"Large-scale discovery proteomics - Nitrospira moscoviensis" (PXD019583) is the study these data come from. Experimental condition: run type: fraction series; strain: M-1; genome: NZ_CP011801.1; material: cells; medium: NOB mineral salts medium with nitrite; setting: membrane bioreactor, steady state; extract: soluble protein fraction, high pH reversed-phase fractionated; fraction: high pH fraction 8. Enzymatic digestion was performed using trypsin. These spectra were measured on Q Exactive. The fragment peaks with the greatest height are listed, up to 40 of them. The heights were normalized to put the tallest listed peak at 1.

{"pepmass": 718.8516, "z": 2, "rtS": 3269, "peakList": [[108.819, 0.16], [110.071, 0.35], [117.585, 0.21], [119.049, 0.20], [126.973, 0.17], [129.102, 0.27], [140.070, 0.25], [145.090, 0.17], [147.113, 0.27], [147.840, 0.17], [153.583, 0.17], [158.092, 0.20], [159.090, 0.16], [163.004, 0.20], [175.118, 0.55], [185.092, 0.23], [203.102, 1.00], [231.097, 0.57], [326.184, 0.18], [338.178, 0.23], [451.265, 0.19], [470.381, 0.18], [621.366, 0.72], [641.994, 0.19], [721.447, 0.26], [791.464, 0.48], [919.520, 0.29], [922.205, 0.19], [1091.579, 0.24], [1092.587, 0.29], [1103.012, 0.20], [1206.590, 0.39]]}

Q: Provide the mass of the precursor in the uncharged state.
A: 1435.689 Da = 2 × (m/z − 1.00728).

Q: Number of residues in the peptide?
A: Length: 13 residues.

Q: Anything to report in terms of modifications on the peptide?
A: No.

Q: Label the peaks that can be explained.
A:
a2 203.102
y5 621.366
b2 231.097
y1 175.118
y7 791.464
y11 1206.590
y10 iso1 1092.587
y8 919.520
y10 1091.579
y2 338.178
y1-NH3 158.092
y3 451.265

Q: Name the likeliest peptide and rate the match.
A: TEDGDQAVGLIYR
Probability: 0.99
Other contenders: none in contention

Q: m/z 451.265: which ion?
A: The annotation at m/z 451.265 is y3, which stands for the last 3 residues (IYR), charge 1+.

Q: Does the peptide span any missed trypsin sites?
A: No missed cleavages.